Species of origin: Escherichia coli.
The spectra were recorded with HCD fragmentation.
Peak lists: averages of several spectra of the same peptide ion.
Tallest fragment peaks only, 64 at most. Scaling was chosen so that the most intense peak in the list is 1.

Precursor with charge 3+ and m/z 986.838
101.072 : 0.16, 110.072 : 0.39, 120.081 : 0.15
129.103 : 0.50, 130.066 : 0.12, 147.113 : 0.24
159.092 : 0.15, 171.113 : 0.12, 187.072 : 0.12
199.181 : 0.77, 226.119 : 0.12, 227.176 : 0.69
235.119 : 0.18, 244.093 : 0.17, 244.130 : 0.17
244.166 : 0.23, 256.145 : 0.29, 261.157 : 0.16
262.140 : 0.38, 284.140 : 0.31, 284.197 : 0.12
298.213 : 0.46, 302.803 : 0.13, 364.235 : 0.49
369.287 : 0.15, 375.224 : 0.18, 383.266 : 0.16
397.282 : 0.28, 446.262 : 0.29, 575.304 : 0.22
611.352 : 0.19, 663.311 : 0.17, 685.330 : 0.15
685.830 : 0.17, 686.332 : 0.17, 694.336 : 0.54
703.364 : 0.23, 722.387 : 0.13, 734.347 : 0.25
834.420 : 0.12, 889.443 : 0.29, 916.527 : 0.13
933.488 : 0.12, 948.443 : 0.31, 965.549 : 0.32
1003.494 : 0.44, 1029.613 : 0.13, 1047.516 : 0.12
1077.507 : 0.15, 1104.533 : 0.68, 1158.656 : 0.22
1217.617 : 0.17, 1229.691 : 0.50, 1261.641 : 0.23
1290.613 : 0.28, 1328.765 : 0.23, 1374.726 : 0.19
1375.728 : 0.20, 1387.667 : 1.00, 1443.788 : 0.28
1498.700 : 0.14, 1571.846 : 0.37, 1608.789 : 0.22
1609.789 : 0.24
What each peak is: {"immonium Q": 101.072, "immonium H": 110.072, "y(1)-H2O": 129.103, "y(1)": 147.113, "immonium W": 159.092, "AV internal": 171.113, "GE internal": 187.072, "a(2)": 199.181, "QP internal": 226.119, "b(2)": 227.176, "PH internal": 235.119, "DQ internal": 244.093, "y(2)-H2O": 244.130, "PW-CO internal": 256.145, "y(2)": 262.140, "PW internal": 284.140, "LAV internal": 284.197, "b(3)": 298.213, "a(4)": 369.287, "y(3)": 375.224, "LAVV internal": 383.266, "b(4)": 397.282, "y(4)": 446.262, "y(5)": 575.304, "PHGEIE internal": 663.311, "y(11)-NH3²⁺": 685.830, "y(6)-NH3": 686.332, "y(11)²⁺": 694.336, "y(6)": 703.364, "y(7)": 889.443, "b(9)": 916.527, "y(8)": 1003.494, "b(10)": 1029.613, "y(18)-H2O²⁺": 1077.507, "y(9)": 1104.533, "b(11)": 1158.656, "b(12)": 1229.691, "y(10)": 1290.613, "b(13)": 1328.765, "y(11)": 1387.667, "b(14)": 1443.788, "y(12)-NH3": 1498.700, "b(15)": 1571.846}
Top hit: ILAVVPHGEIEAVDQPWTNWQEALDK
ID confidence: 99%
Lower-ranked matches: n/a
Monoisotopic mass: 2957.4923 Da
Share of listed intensity explained: 75%